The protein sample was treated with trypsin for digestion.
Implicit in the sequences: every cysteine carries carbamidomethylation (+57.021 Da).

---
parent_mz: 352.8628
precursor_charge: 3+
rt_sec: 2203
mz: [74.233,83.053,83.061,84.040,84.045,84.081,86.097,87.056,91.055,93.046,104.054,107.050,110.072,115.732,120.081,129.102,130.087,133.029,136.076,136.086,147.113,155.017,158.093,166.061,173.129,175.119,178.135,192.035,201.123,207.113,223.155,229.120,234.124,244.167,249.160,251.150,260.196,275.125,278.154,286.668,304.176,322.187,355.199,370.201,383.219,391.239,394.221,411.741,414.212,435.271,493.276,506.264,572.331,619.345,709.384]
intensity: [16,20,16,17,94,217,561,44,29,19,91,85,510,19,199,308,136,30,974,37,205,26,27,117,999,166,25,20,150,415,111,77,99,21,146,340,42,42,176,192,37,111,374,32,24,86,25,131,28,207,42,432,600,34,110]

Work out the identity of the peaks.
Imm-L/I 86.097 | Imm-H 110.072 | Imm-F 120.081 | Imm-Y 136.076 | y1-17 158.093 | y1 175.119 | a2 207.113 | internal-LH-28 223.155 | b4-18^2+ 234.124 | internal-LH 251.150 | internal-HH 275.125 | y4-17^2+ 278.154 | y4^2+ 286.668 | y2-18 304.176 | y2 322.187 | y5^2+ 355.199 | y6^2+ 411.741 | internal-YLH 414.212 | y3 435.271 | y7^2+ 493.276 | y4 572.331 | y5 709.384

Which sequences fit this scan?
- AYLHHLFR [0.99]

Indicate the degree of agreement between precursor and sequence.
Calculated m/z 352.8628 implies an error of +0.1 ppm.

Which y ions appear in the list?
y1, y2, y3, y4, y5, y6 and y7.

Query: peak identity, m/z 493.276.
m/z 493.276 corresponds to y7^2+, i.e. the last 7 residues (YLHHLFR), charge 2+.